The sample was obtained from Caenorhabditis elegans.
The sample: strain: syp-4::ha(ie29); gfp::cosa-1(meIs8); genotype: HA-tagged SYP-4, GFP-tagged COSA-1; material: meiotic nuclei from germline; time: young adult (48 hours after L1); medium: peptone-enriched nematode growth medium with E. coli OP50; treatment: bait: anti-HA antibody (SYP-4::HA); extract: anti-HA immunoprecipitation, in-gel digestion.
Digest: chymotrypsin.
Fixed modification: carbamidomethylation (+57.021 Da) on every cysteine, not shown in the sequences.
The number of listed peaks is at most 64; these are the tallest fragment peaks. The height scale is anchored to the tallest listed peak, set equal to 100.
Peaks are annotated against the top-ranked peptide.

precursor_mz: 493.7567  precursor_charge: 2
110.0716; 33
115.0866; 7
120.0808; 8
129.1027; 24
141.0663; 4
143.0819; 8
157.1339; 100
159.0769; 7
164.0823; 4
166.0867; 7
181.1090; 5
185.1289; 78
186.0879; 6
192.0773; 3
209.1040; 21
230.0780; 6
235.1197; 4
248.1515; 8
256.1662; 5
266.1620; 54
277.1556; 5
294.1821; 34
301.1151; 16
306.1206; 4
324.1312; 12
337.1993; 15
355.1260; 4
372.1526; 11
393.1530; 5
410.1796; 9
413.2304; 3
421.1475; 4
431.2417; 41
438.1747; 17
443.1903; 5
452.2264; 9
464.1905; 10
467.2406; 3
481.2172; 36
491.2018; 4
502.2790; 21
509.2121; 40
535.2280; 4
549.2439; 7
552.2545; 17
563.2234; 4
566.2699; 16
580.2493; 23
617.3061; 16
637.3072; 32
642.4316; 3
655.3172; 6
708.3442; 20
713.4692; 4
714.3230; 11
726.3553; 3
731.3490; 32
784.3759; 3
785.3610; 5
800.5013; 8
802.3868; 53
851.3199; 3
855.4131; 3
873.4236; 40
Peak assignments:
110.07: H immonium
115.09: int(AA-CO)
120.08: F immonium
143.08: int(AA)
157.13: a2
166.09: y1
181.11: int(AH-CO)
185.13: b2
186.09: int(AN)
209.10: int(AH)
230.08: int(ND)
256.17: b3
266.16: int(HK)
277.16: y2-NH3
294.18: y2
301.12: int(AND)
324.13: int(DAH)
337.20: int(AHK)
372.15: int(AAND)
413.23: y3-H2O
431.24: y3
438.17: int(NDAH)
452.23: int(DAHK)
502.28: y4
617.31: y5
714.32: y6-NH3
731.35: y6
784.38: y7-H2O
785.36: y7-NH3
802.39: y7
855.41: y8-H2O
873.42: y8
Top candidate: LAANDAHKF 99%
Modifications: none | Molecular formula: C44H67N13O13 | Calculated monoisotopic mass: 985.4981 Da | Explained intensity: 68% | Cleavages seen: 8 of 8 | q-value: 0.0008 | Protein match: Probable voltage-dependent anion-selective channel (vdac-1, Q21752) | Organism: Caenorhabditis elegans | Observed mass: 985.499 Da | Cleavage: one end was not made by the enzyme